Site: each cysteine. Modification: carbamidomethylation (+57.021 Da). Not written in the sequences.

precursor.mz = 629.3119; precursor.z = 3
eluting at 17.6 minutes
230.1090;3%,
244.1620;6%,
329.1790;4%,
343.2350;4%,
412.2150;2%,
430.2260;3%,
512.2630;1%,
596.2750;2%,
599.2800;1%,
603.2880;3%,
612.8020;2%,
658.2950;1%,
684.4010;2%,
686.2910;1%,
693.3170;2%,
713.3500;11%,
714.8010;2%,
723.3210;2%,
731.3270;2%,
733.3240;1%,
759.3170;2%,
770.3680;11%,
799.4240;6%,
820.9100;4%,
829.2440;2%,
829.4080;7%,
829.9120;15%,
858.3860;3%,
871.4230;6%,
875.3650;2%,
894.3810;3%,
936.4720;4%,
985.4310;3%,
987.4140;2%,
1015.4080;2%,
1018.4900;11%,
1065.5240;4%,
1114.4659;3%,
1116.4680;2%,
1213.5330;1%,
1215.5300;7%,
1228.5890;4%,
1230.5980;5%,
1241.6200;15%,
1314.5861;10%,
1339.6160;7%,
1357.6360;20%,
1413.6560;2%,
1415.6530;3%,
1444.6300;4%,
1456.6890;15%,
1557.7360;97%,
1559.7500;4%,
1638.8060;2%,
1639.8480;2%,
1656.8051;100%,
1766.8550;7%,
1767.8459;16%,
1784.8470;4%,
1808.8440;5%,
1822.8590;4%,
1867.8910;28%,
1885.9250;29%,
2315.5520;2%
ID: TQVTVEYEHDNGAVVPK
Probability correct: 0.99
Calculated monoisotopic mass: 1884.9218 Da; Error: -4.2 ppm; Backbone bonds with an ion: 13 of 16; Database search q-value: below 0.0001; Source protein: S-adenosylmethionine synthase (PDIGIT_LOCUS8269, A0A9W4UFV8); Observed mass: 1884.914 Da
Labelled peaks: 244.1620 [y2+]; 343.2350 [y3+]; 684.4010 [y7+]; 799.4240 [y8+]; 936.4720 [y9+]; 1065.5240 [y10+]; 1228.5890 [y11+]; 1357.6360 [y12+]; 1456.6890 [y13+]; 1557.7360 [y14+]; 1656.8051 [y15+]; 1784.8470 [y16+]; 230.1090 [b2+]; 329.1790 [b3+]; 430.2260 [b4+]; 1444.6300 [b13+]; 1339.6160 [y12-H2O+]; 770.3680 [y14-H2O++]; 1638.8060 [y15-H2O+]; 1766.8550 [y16-H2O+]; 1767.8459 [y16-NH3+]; 412.2150 [b4-H2O+]; 512.2630 [b5-NH3+]

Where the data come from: The sample analysed here came from Periconia digitata. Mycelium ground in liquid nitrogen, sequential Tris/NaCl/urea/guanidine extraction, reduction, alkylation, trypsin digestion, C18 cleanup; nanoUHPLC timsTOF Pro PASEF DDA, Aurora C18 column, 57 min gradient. Sample conditions: strain: Y3 (CNCM I-4278); material: mycelium. The proteins were cleaved with trypsin. Acquisition instrument: timsTOF Pro.